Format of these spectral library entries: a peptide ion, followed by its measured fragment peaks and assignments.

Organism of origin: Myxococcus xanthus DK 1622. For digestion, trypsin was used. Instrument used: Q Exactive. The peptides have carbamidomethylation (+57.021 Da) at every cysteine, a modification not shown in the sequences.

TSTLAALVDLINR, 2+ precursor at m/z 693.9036
101.071 16
102.056 12
104.053 14
110.072 25
116.070 4
120.081 56
127.668 4
129.066 4
129.102 42
130.086 7
136.076 33
141.102 4
143.082 16 int. AA
147.112 13
155.081 5
157.097 7
157.134 12 int. LA-CO
158.092 6 y1-NH3
159.092 16
159.113 4
161.092 14 a2
169.097 8
169.133 8
171.076 21 b2-H2O
171.112 4
173.091 6
173.128 6
175.119 39 y1
177.103 4
183.149 6
185.092 5
185.128 20 int. LA
185.165 5 int. LV-CO
187.071 5
187.108 12
187.144 39 int. TL-CO
189.087 24 b2
193.097 6
197.128 8 int. TL-H2O
200.104 6
201.086 11
201.124 21 int. DL-CO
213.160 5 int. LV
215.139 30 int. TL
217.135 7
227.175 7 int. LI
227.651 5
228.133 6 int. IN
229.118 7 int. DL
242.150 5
244.130 5
246.156 5
254.114 29
256.167 6 int. LAA
268.166 22 int. TLA-H2O
272.124 68 b3-H2O
284.161 12
286.177 19 int. TLA
289.162 15 y2
290.134 25 b3
333.193 8
339.203 15
343.161 6
355.196 6
357.212 8 int. TLAA
367.199 8
385.207 24 b4-H2O
402.244 15 y3
414.246 5
420.222 4
438.235 7
456.243 8 b5-H2O
491.259 6
509.270 7
513.313 21
515.331 48 y4
527.282 14 b6-H2O
549.311 6
604.350 5
611.292 6
630.356 41 y5
662.348 6
717.425 5
729.426 78 y6
772.399 6
842.509 71 y7
876.419 8
885.477 5
913.546 100 y8
947.524 5
959.486 5
984.583 98 y9
1097.662 20 y10
1198.707 6 y11
1251.501 6
Confidence: 0.99